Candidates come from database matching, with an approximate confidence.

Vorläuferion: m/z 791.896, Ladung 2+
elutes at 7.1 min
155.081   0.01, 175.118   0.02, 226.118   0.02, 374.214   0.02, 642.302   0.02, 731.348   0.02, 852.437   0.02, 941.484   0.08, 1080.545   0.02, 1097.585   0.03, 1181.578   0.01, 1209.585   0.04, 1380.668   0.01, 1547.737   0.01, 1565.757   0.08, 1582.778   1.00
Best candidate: GPAMERPLPMEQAR
Probability: 99%
Chemical formula: C66H111N21O20S2; Theoretical neutral mass: 1581.7756 Da; Share of listed intensity explained: 88%; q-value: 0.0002; Measured neutral mass: 1581.777 Da
Peaks accounted for: 175.12 -> y(1), 374.21 -> y(3), 731.35 -> y(6), 941.48 -> y(8), 1097.59 -> y(9), 155.08 -> b(2), 226.12 -> b(3), 642.30 -> b(6), 852.44 -> b(8), 1582.78 -> precursor

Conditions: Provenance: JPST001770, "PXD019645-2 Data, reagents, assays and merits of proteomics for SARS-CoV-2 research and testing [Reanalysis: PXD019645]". The proteins had been digested by trypsin. Instrument for these spectra: Orbitrap Fusion Lumos.